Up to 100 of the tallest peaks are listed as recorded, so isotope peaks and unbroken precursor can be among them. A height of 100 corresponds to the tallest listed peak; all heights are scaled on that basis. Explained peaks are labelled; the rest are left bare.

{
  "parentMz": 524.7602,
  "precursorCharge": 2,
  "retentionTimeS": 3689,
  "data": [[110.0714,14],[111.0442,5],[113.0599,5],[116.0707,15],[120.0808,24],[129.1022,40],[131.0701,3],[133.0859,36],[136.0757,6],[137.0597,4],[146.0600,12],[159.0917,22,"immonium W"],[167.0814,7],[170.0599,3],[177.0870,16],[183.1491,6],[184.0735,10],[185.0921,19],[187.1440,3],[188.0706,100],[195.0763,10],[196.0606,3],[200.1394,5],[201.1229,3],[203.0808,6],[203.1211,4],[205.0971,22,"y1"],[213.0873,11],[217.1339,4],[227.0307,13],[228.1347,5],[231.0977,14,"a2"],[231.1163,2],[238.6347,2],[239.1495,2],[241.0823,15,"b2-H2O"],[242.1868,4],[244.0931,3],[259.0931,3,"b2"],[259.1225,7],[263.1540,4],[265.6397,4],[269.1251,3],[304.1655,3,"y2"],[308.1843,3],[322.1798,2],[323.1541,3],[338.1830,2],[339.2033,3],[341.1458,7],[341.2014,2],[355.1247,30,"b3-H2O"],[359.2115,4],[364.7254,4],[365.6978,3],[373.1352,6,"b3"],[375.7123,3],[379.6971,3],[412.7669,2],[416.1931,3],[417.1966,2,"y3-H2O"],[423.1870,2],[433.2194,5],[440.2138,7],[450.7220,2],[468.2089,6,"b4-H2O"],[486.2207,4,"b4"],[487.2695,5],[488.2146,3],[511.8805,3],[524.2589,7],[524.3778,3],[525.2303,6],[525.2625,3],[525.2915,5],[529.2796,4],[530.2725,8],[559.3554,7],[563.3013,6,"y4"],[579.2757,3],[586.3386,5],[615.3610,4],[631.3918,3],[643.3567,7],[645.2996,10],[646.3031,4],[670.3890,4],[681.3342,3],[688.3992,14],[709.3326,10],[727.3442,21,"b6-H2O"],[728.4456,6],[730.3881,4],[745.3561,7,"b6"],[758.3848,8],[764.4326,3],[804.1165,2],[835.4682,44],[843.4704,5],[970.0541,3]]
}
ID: EENLKMVW
Match probability: 0.98
Could also be: none in contention
Formula: C47H73N11O14S
Calculated mass: 1047.5059 Da
Precursor mass error: -0.1 ppm
Species: Homo sapiens
Measured neutral mass: 1047.506 Da
Order not shown by the fragments: K5-M6
Probable co-eluting peptide: DPFERLISA (2+, m/z 524.28): 177.09 = y2, 213.09 = b2, 559.36 = y5, 645.30 = b5, 688.40 = y6, 758.38 = b6, 835.47 = y7

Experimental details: Organism of origin: Homo sapiens. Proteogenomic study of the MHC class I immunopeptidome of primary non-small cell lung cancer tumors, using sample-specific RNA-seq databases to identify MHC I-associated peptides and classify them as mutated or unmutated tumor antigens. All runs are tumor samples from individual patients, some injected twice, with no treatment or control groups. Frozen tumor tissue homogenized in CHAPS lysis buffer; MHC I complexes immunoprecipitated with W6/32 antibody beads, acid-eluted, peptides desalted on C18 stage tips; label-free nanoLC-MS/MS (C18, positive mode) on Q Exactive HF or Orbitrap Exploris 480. Conditions of this sample: material: lung tumor tissue; clinical group: non-small cell lung carcinoma; extract: MHC class I immunoprecipitation (W6/32), eluted peptides. A protease was not used on the sample before the peptides were measured.